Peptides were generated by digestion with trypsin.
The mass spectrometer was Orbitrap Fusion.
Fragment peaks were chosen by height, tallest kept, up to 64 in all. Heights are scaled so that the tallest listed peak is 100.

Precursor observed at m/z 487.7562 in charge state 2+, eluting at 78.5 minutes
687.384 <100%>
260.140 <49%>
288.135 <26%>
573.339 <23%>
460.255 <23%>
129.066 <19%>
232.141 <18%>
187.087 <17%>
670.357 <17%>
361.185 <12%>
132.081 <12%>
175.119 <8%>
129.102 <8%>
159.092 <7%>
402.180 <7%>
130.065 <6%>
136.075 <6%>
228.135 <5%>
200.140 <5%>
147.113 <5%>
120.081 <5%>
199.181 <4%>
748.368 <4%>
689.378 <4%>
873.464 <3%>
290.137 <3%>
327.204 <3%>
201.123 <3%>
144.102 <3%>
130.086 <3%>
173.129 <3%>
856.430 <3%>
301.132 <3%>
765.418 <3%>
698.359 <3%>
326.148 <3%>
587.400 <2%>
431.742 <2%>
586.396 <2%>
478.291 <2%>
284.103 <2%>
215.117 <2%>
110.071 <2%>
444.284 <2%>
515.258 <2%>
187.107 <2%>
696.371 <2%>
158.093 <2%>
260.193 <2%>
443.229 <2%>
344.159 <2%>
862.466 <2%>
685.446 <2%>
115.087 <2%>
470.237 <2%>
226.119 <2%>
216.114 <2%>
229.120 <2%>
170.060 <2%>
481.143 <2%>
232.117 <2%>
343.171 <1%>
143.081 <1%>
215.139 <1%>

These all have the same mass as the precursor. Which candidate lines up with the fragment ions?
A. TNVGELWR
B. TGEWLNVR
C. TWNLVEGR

Which one? C, TWNLVEGR. Matched b and y ions by option: 2 for A, 3 for B and 10 for C.

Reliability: almost certain, 99%
Annotated peaks:
ion	m/z
y1+	175.119
y2+	232.141
y3+	361.185
y4+	460.255
y5+	573.339
y6+	687.384
y7+	873.464
b2+	288.135
b3+	402.180
b4+	515.258
y1-NH3+	158.093
y2-NH3+	215.117
y3-H2O+	343.171
y3-NH3+	344.159
y4-NH3+	443.229
y6-NH3+	670.357
y7-NH3+	856.430
a2+	260.140
internal NL-CO	200.140
internal VE-CO	201.123
internal NL	228.135
internal VE	229.120
internal WN	301.132
internal NLV	327.204
immonium W	159.092